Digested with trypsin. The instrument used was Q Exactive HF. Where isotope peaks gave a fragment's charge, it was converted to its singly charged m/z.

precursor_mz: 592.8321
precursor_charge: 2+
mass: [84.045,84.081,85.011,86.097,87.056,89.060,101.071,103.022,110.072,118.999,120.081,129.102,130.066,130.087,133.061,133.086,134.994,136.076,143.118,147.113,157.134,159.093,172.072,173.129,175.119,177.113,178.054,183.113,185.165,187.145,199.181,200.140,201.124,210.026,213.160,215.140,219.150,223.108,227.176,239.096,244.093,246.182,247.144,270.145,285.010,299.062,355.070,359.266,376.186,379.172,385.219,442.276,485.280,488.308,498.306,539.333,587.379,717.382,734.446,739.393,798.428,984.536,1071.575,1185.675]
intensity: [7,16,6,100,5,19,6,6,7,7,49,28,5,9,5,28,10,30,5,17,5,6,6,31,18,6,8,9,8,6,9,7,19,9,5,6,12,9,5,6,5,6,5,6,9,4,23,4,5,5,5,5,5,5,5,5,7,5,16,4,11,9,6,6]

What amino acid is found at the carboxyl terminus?
The residue is lysine (K).

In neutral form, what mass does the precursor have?
1183.650 Da. Working: subtract the proton mass 1.00728 from the m/z, then multiply by 2.

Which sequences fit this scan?
LSSYFVELVK (99%)

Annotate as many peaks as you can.
84.045 = imm(E-H2O), 84.081 = imm(K-NH3), 86.097 = imm(L/I), 120.081 = imm(F), 129.102 = y1-H2O, 130.087 = y1-NH3, 136.076 = imm(Y), 147.113 = y1, 173.129 = a2, 183.113 = b2-H2O, 185.165 = int LV-CO, 201.124 = b2, 213.160 = int LV, 219.150 = int FV-CO, 246.182 = y2, 247.144 = int FV, 270.145 = b3-H2O, 359.266 = y3, 376.186 = int FVE, 488.308 = y4, 587.379 = y5, 734.446 = y6, 984.536 = y8, 1071.575 = y9

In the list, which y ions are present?
y1, y2, y3, y4, y5, y6, y8 and y9.

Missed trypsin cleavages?
There are none.

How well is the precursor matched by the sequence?
We calculate m/z 592.8317, so the error is +0.7 ppm.

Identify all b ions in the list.
b2.